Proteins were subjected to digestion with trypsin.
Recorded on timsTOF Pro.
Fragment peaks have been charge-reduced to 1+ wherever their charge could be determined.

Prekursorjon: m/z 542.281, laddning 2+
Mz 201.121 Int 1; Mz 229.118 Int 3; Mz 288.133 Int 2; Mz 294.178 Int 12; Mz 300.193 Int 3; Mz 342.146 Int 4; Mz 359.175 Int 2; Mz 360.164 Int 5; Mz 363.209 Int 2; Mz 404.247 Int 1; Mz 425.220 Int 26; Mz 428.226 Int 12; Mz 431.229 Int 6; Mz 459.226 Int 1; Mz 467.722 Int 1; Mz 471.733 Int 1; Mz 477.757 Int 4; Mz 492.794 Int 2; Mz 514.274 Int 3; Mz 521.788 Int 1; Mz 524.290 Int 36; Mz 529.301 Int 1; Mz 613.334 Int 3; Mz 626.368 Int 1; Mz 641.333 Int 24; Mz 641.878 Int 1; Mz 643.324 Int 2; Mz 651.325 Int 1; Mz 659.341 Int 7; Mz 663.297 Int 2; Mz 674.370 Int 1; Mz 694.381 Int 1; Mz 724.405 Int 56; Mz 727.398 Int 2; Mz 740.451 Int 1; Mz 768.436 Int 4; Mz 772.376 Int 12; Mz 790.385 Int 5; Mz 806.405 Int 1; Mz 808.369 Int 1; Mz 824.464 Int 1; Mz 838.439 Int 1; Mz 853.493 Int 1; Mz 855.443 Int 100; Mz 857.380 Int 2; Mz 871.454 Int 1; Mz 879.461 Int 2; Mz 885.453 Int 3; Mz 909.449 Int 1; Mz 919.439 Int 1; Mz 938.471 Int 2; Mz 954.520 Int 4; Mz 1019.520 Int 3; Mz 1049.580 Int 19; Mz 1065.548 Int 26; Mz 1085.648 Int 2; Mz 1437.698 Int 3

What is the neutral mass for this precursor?
Neutral mass = 2 × (m/z − 1.00728) = 1082.547 Da.

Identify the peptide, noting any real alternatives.
EVMK[Lactyl]VMFK
Conf.: highly likely

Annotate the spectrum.
855.443 -> y6; 724.405 -> y5; 524.290 -> y4; 425.220 -> y3; 641.333 -> b5-H2O; 294.178 -> y2; 772.376 -> b6-H2O; 428.226 -> y6^2+; 659.341 -> b5; 431.229 -> internal-VMK[Lactyl]; 790.385 -> b6; 954.520 -> y7; 477.757 -> y7^2+; 342.146 -> b3-H2O; 229.118 -> b2; 300.193 -> internal-K[Lactyl]V; 201.121 -> a2; 919.439 -> b7-H2O

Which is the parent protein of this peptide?
Acyl-coenzyme A thioesterase 13 (Acot13, Q9CQR4), residues 10 to 17.